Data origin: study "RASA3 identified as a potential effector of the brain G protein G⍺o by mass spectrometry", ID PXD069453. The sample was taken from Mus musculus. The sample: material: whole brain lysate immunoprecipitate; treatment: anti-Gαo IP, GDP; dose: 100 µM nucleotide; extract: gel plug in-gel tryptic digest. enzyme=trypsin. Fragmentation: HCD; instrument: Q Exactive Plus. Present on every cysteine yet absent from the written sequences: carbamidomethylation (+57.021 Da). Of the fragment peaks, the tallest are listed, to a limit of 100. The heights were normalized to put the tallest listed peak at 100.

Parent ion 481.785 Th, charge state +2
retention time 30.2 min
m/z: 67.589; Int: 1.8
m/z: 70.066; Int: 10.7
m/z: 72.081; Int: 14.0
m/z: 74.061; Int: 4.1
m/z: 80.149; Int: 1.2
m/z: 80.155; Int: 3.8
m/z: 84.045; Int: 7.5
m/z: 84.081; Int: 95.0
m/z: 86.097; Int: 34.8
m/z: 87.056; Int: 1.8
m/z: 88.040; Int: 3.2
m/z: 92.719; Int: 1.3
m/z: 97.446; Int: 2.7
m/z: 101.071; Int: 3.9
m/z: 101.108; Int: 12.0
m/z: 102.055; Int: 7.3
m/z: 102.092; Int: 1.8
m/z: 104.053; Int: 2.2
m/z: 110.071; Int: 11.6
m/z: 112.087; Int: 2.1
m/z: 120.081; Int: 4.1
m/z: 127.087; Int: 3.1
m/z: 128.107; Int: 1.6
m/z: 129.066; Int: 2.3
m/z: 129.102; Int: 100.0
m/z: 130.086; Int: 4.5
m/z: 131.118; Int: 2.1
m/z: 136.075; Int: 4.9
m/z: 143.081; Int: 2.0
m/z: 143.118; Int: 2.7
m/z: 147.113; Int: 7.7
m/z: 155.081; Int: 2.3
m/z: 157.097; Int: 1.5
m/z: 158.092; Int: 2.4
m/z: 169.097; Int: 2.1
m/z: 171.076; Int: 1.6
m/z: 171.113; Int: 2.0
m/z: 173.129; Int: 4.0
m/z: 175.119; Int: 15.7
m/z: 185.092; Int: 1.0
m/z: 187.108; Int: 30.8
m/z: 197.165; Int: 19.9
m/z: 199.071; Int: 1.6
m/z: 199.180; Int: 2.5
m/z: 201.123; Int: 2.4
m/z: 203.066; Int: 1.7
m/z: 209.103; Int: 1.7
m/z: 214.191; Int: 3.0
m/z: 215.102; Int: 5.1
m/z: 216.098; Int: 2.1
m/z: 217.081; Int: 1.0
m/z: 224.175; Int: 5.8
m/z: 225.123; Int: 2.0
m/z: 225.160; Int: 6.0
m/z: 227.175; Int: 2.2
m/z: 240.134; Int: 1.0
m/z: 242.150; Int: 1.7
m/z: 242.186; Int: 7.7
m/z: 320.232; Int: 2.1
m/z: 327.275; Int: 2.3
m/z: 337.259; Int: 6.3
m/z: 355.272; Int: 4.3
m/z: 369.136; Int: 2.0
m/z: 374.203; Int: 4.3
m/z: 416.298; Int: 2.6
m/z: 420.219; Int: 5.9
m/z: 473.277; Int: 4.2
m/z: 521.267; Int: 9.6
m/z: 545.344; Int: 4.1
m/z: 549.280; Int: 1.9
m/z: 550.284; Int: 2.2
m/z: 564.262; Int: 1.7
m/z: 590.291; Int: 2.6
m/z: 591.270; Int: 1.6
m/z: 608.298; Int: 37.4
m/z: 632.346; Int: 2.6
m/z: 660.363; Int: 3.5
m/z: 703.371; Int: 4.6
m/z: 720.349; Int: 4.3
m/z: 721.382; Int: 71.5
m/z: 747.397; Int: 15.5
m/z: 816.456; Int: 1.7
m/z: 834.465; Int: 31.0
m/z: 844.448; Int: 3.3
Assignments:
mz,ion
74.06,Imm-T
84.08,Imm-K-NH3
86.10,Imm-L/I
101.11,a1
112.09,Imm-R-NH3
158.09,y1-NH3
175.12,y1
214.19,a2
224.18,b2-H2O
225.16,b2-NH3
242.19,b2
327.28,a3
337.26,b3-H2O
355.27,b3
420.22,y4
521.27,y5
590.29,y6-H2O
591.27,y6-NH3
608.30,y6
703.37,y7-H2O
721.38,y7
816.46,y8-H2O
834.47,y8
Peptide call: KLLSTGTSR
Assignment confidence: high, 99%
PTMs: none
Calculated monoisotopic mass: 961.5556 Da
Cleavages seen: 6 of 8
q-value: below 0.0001
Species: Mus musculus
Measured neutral mass: 961.555 Da
Residues whose order the peaks leave open: G6-S8